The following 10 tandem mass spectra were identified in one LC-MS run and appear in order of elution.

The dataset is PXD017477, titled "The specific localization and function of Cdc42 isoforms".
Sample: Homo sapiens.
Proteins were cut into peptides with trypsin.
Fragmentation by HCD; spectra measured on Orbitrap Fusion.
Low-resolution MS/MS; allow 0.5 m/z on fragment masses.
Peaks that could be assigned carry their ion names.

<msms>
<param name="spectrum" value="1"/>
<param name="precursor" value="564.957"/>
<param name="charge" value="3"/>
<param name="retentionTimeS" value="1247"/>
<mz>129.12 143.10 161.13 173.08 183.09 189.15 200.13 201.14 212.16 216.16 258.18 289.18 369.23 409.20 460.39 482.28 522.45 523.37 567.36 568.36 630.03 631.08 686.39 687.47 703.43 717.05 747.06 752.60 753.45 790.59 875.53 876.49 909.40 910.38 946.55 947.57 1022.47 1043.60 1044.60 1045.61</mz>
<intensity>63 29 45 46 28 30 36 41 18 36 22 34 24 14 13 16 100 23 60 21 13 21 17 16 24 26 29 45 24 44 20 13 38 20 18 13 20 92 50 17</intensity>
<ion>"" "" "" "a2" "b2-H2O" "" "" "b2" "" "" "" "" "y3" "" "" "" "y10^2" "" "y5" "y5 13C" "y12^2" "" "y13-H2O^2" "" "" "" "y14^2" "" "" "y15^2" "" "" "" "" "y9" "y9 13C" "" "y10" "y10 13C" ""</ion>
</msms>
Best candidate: ISCMSKPPAPNPTPPR (prob. 90%)
Species: Homo sapiens | Neutral mass: 1691.849 Da

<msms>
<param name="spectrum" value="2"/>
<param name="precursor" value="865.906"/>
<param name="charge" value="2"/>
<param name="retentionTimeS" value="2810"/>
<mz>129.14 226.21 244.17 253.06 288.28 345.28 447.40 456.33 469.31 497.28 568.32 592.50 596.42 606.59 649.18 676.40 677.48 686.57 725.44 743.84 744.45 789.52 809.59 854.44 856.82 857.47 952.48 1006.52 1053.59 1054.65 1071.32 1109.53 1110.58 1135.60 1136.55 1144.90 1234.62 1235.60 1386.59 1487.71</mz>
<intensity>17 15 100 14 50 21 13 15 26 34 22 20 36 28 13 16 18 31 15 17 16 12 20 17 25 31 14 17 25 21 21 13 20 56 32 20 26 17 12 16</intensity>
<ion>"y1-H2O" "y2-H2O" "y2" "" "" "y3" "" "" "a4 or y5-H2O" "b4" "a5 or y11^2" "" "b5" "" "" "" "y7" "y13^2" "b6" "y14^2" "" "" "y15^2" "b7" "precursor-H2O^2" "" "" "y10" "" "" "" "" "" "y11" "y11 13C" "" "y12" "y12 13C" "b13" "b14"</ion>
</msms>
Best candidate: IMDHVEESLCSAATPK (prob. 90%)
Species: Homo sapiens | Neutral mass: 1729.797 Da

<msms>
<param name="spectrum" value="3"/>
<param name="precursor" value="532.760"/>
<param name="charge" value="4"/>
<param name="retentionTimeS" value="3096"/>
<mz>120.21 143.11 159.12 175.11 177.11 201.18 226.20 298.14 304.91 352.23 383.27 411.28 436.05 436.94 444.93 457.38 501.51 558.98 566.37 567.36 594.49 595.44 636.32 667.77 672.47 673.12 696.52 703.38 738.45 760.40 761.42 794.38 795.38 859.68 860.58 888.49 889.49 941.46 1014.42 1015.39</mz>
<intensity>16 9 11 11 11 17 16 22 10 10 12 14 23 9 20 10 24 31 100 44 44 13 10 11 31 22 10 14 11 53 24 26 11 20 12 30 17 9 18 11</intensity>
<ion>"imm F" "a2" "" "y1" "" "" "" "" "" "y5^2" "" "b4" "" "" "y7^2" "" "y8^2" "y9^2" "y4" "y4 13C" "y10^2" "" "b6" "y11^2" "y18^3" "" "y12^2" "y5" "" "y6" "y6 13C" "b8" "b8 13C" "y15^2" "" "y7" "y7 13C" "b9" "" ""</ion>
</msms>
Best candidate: LGCHPQTGFADIQGHPFFR (prob. 90%)
Species: Homo sapiens | Neutral mass: 2127.011 Da

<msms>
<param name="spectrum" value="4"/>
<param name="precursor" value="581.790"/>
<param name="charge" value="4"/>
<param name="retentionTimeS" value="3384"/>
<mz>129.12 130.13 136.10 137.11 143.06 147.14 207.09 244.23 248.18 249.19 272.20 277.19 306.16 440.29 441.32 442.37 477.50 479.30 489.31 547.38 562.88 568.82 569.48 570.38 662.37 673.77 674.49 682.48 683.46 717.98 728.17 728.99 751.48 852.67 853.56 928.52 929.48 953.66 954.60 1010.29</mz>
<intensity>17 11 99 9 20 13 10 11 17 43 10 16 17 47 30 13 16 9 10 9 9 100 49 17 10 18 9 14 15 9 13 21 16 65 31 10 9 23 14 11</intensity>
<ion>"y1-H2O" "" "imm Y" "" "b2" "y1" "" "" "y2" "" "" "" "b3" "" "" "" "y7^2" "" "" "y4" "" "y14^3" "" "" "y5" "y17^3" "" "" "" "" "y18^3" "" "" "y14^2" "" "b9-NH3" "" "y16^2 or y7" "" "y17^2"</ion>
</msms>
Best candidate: AAYLSDPRAPPCEYKDWLTK (prob. 90%)
Species: Homo sapiens | Neutral mass: 2323.131 Da

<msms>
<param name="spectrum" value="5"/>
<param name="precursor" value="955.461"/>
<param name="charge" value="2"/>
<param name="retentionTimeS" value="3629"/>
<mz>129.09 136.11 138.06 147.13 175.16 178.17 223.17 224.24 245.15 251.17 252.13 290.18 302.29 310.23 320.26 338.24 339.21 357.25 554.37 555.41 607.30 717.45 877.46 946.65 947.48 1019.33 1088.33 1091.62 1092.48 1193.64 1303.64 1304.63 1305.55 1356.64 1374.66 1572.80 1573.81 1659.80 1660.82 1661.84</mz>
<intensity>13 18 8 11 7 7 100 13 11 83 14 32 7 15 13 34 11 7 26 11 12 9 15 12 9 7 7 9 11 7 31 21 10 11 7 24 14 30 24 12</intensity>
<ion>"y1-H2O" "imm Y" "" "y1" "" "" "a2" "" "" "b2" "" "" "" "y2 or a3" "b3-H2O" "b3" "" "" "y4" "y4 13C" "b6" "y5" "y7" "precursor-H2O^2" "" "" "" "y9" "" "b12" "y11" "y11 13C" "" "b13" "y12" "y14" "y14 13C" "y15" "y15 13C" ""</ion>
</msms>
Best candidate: HISPTAPDTLGCYPFYK (prob. 90%)
Species: Homo sapiens | Neutral mass: 1908.907 Da

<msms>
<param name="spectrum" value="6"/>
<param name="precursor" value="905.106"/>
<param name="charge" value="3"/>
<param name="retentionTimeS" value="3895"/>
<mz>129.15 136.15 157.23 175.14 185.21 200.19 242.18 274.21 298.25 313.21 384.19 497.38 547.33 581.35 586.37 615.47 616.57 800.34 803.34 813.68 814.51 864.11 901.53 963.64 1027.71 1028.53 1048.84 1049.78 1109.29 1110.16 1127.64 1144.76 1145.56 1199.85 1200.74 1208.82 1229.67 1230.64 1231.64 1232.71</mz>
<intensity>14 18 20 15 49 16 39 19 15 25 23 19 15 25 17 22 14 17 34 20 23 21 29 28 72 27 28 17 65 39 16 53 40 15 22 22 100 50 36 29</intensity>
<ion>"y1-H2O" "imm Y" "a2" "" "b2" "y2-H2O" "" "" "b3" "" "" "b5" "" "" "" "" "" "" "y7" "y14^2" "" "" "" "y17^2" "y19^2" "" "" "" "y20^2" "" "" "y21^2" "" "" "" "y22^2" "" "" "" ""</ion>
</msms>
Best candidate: LAIQAYGASIVYCEPSDESRENVAK (prob. 90%)
Species: Homo sapiens | Neutral mass: 2712.296 Da

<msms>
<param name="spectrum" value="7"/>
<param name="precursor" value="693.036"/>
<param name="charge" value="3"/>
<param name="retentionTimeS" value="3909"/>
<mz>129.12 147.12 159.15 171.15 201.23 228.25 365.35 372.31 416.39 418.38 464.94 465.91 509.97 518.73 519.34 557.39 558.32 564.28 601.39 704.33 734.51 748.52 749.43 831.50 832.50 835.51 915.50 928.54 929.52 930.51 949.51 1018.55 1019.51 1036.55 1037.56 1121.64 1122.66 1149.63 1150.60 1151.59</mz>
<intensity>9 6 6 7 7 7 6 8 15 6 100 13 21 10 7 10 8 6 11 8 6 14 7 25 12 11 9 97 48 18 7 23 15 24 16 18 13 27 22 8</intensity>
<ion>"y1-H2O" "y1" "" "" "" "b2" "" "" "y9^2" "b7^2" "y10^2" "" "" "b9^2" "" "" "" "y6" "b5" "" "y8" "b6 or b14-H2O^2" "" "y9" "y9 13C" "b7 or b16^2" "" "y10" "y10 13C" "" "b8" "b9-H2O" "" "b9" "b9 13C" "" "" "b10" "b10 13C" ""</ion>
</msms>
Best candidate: ARPYLFSNSLPPAVVGCASK (prob. 90%)
Species: Homo sapiens | Neutral mass: 2076.086 Da

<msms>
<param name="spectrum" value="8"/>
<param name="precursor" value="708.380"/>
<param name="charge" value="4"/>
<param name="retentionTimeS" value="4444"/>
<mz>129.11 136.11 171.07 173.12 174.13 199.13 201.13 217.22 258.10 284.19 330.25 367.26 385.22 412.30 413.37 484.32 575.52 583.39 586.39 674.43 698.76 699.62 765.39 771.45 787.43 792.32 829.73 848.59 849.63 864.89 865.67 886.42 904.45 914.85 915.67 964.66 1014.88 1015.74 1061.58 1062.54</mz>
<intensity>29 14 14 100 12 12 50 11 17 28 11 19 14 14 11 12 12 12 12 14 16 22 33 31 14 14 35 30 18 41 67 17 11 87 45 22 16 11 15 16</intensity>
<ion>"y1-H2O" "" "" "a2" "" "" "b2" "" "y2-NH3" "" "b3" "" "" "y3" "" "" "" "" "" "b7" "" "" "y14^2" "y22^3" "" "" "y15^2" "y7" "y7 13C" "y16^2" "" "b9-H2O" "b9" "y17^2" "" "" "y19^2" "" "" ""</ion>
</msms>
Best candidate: SLESCPGETVVAEDPAGLKVPLLLHQK (prob. 90%)
Species: Homo sapiens | Neutral mass: 2829.491 Da

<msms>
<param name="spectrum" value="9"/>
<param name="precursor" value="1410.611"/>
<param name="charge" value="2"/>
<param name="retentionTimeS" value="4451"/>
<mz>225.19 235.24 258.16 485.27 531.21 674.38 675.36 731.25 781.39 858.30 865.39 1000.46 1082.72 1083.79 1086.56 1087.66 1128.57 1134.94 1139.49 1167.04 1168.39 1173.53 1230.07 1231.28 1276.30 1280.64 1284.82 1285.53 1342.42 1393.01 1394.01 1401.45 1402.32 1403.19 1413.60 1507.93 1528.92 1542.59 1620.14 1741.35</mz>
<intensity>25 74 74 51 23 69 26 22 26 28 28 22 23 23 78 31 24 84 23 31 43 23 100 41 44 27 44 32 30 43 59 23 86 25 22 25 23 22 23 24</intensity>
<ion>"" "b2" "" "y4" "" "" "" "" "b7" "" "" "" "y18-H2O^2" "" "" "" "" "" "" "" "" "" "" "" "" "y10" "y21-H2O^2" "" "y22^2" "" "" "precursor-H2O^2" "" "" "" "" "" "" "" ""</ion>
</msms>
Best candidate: HPSWMAAYHMNTIYLQEMMHSNQ (prob. 90%)
Mods: none | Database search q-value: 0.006 | Species: Homo sapiens | Neutral mass: 2819.207 Da

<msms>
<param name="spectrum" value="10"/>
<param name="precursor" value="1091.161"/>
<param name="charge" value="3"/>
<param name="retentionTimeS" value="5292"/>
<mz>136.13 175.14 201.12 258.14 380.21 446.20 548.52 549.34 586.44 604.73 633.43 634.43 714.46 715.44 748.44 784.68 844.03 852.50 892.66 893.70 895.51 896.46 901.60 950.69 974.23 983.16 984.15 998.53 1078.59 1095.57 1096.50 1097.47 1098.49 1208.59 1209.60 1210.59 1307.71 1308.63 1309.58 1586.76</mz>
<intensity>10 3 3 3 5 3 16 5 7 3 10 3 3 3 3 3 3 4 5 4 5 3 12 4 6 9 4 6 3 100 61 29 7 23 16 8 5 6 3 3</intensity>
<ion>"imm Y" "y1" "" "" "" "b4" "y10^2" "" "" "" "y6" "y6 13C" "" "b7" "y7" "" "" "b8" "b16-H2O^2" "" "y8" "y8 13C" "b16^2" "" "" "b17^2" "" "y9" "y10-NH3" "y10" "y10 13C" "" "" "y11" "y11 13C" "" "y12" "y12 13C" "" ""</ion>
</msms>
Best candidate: GMQELGVHPDQETYTDYVIPCFDSVNSAR (prob. 90%)
Species: Homo sapiens | Neutral mass: 3270.461 Da